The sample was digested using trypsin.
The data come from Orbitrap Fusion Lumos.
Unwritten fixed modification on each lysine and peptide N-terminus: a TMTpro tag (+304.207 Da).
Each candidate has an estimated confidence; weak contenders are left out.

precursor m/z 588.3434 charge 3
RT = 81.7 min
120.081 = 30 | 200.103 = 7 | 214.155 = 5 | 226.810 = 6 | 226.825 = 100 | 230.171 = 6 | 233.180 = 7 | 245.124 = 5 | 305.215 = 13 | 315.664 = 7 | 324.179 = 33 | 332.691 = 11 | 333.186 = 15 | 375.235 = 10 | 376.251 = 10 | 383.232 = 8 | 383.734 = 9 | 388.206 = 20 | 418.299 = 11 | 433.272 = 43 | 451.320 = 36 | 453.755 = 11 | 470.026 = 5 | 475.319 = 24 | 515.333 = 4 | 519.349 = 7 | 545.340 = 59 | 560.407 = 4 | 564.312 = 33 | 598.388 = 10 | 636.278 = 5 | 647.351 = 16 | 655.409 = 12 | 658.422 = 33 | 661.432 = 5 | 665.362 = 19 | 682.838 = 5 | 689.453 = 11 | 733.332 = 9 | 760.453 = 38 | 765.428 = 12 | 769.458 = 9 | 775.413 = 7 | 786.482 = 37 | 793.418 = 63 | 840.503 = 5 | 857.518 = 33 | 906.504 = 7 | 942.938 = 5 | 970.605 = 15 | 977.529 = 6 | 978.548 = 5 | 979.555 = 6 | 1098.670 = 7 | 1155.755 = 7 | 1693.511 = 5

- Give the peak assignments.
  375.235: y3 | 545.340: y5 | 658.422: y6 | 786.482: y7 | 857.518: y8 | 970.605: y9 | 1098.670: y10 | 433.272: b1 | 564.312: b2 | 665.362: b3 | 793.418: b4 | 906.504: b5 | 245.124: y2-NH3 | 769.458: y7-NH3 | 647.351: b3-H2O | 775.413: b4-H2O | 765.428: a4 | 200.103: internal AQ | 305.215: intact tag

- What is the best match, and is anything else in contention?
  - QMTQLAQLGLLSR (confidence 99%)

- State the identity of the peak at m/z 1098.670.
  The peak at m/z 1098.670 is assigned to y10, which represents the last 10 residues (QLAQLGLLSR), charge 1+.